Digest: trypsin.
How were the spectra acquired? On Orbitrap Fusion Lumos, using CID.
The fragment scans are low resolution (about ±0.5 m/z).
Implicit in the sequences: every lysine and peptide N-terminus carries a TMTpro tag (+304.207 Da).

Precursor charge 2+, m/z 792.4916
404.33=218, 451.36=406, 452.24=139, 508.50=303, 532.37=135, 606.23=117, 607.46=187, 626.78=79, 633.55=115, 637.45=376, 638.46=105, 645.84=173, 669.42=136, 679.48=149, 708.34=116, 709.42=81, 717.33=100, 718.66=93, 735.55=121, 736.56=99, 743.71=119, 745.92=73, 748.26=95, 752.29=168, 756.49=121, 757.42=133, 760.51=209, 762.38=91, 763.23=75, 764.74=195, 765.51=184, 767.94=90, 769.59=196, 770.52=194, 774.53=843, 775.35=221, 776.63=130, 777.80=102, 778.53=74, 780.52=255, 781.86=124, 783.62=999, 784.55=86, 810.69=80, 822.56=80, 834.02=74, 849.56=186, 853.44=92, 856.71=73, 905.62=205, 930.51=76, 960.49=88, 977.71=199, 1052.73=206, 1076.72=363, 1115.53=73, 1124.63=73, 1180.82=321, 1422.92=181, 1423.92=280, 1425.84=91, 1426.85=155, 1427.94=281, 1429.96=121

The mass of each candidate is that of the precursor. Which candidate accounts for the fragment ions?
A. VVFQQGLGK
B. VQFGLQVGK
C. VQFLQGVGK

B fits best.

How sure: 0.99
Assignments:
451.36 y1+
508.50 y2+
607.46 y3+
735.55 y4+
905.62 y6+
1052.73 y7+
1180.82 y8+
404.33 b1+
532.37 b2+
679.48 b3+
849.56 b5+
977.71 b6+
1076.72 b7+
783.62 precursor-H2O++
452.24 y1+ isotope